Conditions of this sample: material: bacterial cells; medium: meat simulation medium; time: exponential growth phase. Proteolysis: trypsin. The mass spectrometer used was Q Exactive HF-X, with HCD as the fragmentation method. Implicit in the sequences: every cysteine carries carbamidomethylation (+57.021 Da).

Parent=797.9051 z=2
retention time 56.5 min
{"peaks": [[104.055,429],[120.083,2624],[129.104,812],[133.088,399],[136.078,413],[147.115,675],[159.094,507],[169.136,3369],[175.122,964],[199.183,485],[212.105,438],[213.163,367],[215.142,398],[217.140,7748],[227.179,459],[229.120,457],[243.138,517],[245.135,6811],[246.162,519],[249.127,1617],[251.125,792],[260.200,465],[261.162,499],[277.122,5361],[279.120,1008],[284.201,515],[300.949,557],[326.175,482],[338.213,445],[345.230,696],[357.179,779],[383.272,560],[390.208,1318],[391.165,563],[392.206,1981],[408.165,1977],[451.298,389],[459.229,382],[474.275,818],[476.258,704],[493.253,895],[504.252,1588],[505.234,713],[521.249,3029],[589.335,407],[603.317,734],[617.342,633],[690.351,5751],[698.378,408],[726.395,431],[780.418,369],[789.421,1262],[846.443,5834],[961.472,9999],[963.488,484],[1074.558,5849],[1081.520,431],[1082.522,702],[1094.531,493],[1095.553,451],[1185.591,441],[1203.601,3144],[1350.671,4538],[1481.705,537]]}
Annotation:
  175.122 y1 +R
  246.162 y2 +A
  345.230 y3 +V
  474.275 y4 +E
  603.317 y5 +E
  690.351 y6 +S
  789.421 y7 +V
  846.443 y8 +G
  961.472 y9 +D
  1074.558 y10 +I
  1203.601 y11 +E
  1350.671 y12 +F
  1481.705 y13 +M
  245.135 b2 +IM
  392.206 b3 +F
  521.249 b4 +E
  1185.591 y11-18
  217.140 a2
  493.253 a4
  215.142 int EI-28
  229.120 int ID
  243.138 int EI
  249.127 int FE-28
  251.125 int MF-28
  277.122 int FE
  279.120 int MF
  390.208 int FEI
  408.165 int MFE
  505.234 int FEID
  104.055 immonium M
  120.083 immonium F
Proposed peptide: IMFEIDGVSEEVAR
Posterior probability: 99%
Molecular formula: C69H111N17O24S | Calculated mass: 1593.7709 Da | Precursor mass error: +15.5 ppm | Explained intensity: 79% | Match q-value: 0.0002 | Protein match: Large ribosomal subunit protein uL16 (rplP, A0A2R7ZTQ1) | Residues: 102-115 | Organism: Carnobacterium divergens | Neutral mass: 1593.796 Da